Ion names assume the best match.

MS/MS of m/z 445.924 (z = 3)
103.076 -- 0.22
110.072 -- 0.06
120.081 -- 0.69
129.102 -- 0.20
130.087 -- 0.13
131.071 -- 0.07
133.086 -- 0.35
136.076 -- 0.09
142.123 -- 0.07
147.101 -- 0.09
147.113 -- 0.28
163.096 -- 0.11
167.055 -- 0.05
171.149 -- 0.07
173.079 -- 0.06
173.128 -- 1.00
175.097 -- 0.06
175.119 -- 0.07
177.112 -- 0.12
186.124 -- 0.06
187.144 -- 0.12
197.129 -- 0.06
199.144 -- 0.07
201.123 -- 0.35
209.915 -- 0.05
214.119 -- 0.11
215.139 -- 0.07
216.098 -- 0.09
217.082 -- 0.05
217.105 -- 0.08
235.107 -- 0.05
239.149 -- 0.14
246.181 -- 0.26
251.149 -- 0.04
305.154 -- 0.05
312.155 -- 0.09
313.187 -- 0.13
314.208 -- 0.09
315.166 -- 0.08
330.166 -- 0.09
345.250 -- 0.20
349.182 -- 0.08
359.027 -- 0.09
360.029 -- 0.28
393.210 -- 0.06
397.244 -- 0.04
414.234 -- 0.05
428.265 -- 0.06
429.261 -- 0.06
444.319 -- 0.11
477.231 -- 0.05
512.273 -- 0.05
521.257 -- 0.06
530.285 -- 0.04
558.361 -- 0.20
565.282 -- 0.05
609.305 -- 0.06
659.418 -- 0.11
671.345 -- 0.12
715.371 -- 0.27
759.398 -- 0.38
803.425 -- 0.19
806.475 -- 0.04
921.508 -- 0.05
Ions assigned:
147.113  y1 +K
246.181  y2 +V
345.250  y3 +V
173.128  y3++
444.319  y4 +V
558.361  y5 +N
806.475  y7 +FT
921.508  y8 +D
201.123  b2 +SL
314.208  b3 +L
530.285  b5 +TD
129.102  y1-H2O
130.087  y1-NH3
397.244  b4-H2O
512.273  b5-H2O
171.149  int VV-CO
186.124  int NV-CO
187.144  int LT-CO
197.129  int LT-H2O
199.144  int VV
214.119  int NV
215.139  int LT
216.098  int TN
217.082  int TD
312.155  int LTD-H2O
313.187  int NVV
315.166  int TNV
330.166  int LTD
414.234  int TNVV
120.081  imm. F
Leading candidate: SLLTDFTNVVVK
ID confidence: 99%
PTMs: none; Formula: C61H102N14O19; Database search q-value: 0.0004; Measured neutral mass: 1334.750 Da; Residues the ladder does not order: S1-L2, F6-T7

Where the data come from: The sample is from Ursus arctos arctos. The sample: material: blood plasma (EDTA); extract: 50K MWCO filter permeate. Cleaved with trypsin. These are HCD spectra acquired on Q Exactive HF.